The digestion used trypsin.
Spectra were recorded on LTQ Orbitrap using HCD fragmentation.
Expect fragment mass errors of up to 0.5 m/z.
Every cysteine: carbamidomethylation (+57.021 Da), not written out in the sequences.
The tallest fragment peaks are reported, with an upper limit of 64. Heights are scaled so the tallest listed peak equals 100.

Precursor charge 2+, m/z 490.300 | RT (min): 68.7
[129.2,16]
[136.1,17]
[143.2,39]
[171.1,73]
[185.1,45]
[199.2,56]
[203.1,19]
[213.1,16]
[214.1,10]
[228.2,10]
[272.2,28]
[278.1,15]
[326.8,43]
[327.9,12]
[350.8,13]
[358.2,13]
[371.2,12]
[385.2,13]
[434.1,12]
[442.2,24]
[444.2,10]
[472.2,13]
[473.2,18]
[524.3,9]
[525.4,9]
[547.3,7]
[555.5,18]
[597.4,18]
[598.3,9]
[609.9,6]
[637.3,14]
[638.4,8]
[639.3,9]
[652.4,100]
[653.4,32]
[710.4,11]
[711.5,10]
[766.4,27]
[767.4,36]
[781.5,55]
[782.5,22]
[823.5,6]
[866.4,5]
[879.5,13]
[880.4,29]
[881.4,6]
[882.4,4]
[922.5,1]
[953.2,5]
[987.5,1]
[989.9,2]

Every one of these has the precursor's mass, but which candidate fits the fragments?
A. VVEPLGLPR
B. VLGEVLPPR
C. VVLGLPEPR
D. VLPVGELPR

It is A, VVEPLGLPR.

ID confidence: 99%
Peak labels:
171.1,a2
199.2,b2
272.2,y2
278.1,y5++
326.8,y6++
385.2,y3
442.2,y4
555.5,y5
652.4,y6
653.4,y6 isotope
781.5,y7
782.5,y7 isotope
880.4,y8
881.4,y8 isotope